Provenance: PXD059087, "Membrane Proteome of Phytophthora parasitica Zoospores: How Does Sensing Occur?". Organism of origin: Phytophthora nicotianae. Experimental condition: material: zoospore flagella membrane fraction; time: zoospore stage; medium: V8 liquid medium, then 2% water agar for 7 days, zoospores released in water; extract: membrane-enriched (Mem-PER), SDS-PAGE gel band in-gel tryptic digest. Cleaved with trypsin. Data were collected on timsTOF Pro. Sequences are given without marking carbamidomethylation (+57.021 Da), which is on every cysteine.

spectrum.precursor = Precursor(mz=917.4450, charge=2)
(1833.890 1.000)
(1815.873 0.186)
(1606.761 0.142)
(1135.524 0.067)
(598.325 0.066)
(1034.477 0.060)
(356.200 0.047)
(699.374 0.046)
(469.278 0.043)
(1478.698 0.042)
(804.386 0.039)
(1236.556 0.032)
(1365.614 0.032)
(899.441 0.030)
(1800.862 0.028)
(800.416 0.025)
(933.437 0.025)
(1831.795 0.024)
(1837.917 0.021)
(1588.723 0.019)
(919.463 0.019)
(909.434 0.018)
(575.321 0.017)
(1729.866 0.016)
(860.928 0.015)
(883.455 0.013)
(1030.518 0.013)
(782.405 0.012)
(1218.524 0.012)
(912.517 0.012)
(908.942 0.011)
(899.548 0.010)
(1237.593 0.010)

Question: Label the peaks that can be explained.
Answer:
  575.321 y5
  804.386 y7 +ND
  933.437 y8 +E
  1034.477 y9 +T
  1135.524 y10 +T
  1365.614 y12 +ET
  1478.698 y13 +I
  1606.761 y14 +Q
  469.278 b4
  598.325 b5 +E
  699.374 b6 +T
  800.416 b7 +T
  782.405 b7-18
  883.455 b8-18
  908.942 parent-17^2+
  1833.890 parent

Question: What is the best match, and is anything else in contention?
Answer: NLQIETTTENDSNINK
Confidence: 99%
Also possible: n/a

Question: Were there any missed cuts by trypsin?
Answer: The peptide contains none.

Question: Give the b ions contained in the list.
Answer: b4, b5, b6 and b7.

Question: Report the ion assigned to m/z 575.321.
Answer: The ion observed at m/z 575.321 is y5. It represents the last 5 residues (SNINK), charge 1+.

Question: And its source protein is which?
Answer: Cytochrome c oxidase subunit 3 (AM587_10002281, A0A0W8CRM2), residues 11 to 26; the same sequence is also encoded elsewhere (other genes: 1).